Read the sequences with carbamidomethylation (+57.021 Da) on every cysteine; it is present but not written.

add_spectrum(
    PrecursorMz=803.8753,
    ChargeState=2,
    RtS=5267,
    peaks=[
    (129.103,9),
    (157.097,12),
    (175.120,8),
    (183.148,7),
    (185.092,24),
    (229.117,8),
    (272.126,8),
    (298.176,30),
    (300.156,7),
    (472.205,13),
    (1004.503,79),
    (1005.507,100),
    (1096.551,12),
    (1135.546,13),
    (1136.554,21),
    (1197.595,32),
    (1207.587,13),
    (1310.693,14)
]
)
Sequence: GDVEAMPVDEEFLR
P(correct): 90%
Next best: none
Theoretical neutral mass: 1605.7345 Da | Precursor error: +1.0 ppm | Explained intensity: 31% | Backbone bonds with an ion: 4 of 13 | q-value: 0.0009 | From protein: Lysine--tRNA ligase (lysS, A0ACD4B866) | Position in protein: 459-472 | Residues the ladder does not order: G1-V3, E4-A5, P7-L13
Peak labels: y1 at 175.120 | y8 at 1004.503 | y9 at 1135.546 | b3 at 272.126 | b5 at 472.205 | VEA internal at 300.156

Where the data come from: The sample originates from Microbacterium sp. Sample conditions: strain: Viu2A. Protein digestion was performed with trypsin. Mass spectrometer used: Q Exactive HF.